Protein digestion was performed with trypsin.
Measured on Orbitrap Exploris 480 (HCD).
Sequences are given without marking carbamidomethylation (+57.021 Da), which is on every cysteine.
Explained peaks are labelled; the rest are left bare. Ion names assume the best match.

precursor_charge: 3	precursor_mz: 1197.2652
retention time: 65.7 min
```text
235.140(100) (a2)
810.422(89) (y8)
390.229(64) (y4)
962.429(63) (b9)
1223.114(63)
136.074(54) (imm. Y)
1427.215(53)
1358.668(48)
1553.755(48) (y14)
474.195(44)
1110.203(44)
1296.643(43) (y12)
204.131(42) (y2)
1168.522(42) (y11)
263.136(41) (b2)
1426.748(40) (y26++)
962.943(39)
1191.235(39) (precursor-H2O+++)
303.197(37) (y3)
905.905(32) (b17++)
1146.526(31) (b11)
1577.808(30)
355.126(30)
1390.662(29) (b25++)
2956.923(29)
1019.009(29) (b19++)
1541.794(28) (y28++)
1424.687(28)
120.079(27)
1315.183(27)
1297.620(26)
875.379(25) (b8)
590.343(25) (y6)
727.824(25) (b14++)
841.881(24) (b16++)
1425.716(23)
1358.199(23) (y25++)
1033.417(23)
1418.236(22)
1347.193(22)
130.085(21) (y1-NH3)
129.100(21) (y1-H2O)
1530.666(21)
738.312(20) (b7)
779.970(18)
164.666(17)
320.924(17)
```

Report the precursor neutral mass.
By the relation M = (m/z − 1.00728) × 3, M is 3588.774 Da.

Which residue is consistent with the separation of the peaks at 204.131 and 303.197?
Here the gap is 99.066, a match for valine (V) with its residue mass of 99.068.

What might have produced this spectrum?
1. YVSSATEHSAIGNHIDQLIEKKNEDGYSLSVGK (confidence 0.99)

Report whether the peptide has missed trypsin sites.
2; cleavage was missed after K21 and K22.

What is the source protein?
Two-component response regulator-like APRR5 (APRR5, Q6LA42), residues 470 to 502 (not unique: other genes encoding it, 2).

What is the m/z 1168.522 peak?
The identity of the m/z 1168.522 peak is y11: the last 11 residues (NEDGYSLSVGK), charge 1+.

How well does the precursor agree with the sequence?
The deviation from the calculated m/z of 1197.2638 is +1.2 ppm.